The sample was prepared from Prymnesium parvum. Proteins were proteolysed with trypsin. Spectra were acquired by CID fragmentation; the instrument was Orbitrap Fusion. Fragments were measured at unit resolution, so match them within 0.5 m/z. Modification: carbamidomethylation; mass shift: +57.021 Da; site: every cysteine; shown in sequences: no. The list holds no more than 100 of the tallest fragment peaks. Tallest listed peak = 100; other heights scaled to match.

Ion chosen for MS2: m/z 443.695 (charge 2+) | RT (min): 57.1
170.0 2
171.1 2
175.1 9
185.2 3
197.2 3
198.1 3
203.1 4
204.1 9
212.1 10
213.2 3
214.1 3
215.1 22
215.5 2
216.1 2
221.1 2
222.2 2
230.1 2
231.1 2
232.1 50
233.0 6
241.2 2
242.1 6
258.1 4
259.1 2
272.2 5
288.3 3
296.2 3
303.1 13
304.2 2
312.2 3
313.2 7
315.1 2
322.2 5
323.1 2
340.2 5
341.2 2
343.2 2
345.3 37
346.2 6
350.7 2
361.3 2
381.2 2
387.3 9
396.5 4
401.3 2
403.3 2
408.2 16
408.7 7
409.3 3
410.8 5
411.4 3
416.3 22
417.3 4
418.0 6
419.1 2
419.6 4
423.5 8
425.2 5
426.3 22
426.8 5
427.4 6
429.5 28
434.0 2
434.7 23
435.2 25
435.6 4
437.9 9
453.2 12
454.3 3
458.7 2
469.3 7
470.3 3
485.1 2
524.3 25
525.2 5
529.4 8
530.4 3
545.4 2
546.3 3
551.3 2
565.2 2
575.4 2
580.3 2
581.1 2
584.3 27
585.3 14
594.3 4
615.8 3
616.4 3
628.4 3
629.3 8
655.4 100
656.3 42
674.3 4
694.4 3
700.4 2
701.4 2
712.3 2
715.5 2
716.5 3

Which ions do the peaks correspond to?
175.1 is y1 | 204.1 is a2 | 215.1 is b2-NH3 | 232.1 is b2 | 303.1 is b3 | 322.2 is y2 | 408.2 is y6^2 | 434.7 is prec-H2O^2 | 469.3 is y3 | 470.3 is y3+i | 584.3 is y4 | 585.3 is y4+i | 655.4 is y5 | 656.3 is y5+i | 712.3 is b6

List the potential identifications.
ACADFFR, probability 0.99